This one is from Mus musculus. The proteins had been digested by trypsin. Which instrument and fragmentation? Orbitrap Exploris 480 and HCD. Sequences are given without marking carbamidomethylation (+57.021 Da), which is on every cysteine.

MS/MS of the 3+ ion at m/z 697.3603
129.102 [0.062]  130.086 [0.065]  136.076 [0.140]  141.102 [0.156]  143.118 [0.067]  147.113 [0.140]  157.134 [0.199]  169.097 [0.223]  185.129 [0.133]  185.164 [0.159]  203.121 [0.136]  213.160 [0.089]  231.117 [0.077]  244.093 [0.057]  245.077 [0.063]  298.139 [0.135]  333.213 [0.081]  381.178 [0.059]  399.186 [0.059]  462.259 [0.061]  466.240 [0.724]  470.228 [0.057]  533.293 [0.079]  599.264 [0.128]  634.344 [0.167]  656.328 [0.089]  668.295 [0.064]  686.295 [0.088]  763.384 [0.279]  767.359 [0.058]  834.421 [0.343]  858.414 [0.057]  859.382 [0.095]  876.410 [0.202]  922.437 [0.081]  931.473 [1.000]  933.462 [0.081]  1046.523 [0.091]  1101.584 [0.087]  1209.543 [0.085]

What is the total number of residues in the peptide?
Residues: 20.

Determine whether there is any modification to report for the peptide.
Nope.

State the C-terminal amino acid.
Lysine [K].

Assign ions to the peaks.
y(1) (147.113) | y(3) (333.213) | y(4) (462.259) | y(5) (533.293) | y(6) (634.344) | y(7) (763.384) | y(8) (834.421) | y(9) (931.473) | y(9)++ (466.240) | y(11) (1101.584) | b(2) (213.160) | b(6) (656.328) | b(8) (876.410) | b(10) (1046.523) | y(1)-H2O (129.102) | y(1)-NH3 (130.086) | b(8)-NH3 (859.382) | a(2) (185.164) | int. PA-CO (141.102) | int. LA-CO (157.134) | int. PA (169.097) | int. LA (185.129) | int. EN (244.093) | int. PAE (298.139) | int. PAET (399.186) | int. PAETA (470.228) | int. PAETAE (599.264) | imm(Y) (136.076)

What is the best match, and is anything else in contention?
{"VLAENEYGIGLPAETAESVK": "confident"}

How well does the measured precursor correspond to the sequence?
The calculated m/z equals 697.3599; accordingly, the error equals +0.6 ppm.

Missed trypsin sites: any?
None present.